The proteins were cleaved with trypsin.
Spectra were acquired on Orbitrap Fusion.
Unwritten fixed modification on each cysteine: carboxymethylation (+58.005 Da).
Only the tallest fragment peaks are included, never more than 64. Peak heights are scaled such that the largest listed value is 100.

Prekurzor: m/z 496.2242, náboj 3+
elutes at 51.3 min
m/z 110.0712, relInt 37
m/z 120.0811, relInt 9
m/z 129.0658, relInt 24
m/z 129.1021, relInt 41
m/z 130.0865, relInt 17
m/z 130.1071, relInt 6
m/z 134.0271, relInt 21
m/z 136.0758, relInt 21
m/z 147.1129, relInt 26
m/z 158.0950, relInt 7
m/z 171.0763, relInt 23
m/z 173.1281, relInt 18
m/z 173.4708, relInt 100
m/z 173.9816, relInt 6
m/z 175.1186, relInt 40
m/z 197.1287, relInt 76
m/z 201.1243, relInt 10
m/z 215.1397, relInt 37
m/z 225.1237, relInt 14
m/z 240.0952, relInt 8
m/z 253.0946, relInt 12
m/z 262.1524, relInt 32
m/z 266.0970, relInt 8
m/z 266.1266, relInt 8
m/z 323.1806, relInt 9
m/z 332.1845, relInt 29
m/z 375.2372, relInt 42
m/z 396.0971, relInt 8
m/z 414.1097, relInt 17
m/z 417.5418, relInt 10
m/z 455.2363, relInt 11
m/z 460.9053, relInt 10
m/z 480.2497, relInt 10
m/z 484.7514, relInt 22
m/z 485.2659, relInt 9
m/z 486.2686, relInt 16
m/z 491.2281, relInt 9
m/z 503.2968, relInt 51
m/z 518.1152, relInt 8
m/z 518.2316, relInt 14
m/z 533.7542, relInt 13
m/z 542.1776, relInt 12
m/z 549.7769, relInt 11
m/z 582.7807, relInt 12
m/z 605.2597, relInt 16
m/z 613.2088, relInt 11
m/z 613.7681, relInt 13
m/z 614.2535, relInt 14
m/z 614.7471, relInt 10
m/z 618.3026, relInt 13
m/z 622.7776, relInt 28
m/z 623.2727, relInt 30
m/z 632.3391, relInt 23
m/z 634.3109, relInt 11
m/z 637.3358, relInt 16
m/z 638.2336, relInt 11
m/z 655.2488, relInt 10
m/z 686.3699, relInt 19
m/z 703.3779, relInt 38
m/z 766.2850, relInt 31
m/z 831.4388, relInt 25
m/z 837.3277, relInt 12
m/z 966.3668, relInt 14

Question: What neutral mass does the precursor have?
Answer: Subtract 1.00728 from the m/z and multiply the result by 3: 1485.651 Da.

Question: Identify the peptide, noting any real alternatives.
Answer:
* EICDHQAEQLSR, 99%

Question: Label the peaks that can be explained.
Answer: y1 (175.1186); y2 (262.1524); y3 (375.2372); y4 (503.2968); y5 (632.3391); y6 (703.3779); y7 (831.4388); y8²⁺ (484.7514); y10²⁺ (622.7776); y1-NH3 (158.0950); y4-NH3 (486.2686); y9-NH3²⁺ (533.7542); y10-H2O²⁺ (613.7681); b2-H2O (225.1237); b5-H2O (638.2336); b6-H2O (766.2850); b7-H2O (837.3277); b8-H2O (966.3668); a2 (215.1397); int. LS-CO (173.1281); int. LS (201.1243); int. DH (253.0946); int. HQ (266.1266); int. CDH (414.1097); H immonium (110.0712)

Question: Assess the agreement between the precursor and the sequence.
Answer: theoretical_mz=496.2245; error=-0.7 ppm.

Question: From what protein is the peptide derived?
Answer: Cytospin-B (SPECC1, Q5M775), residues 631 to 642.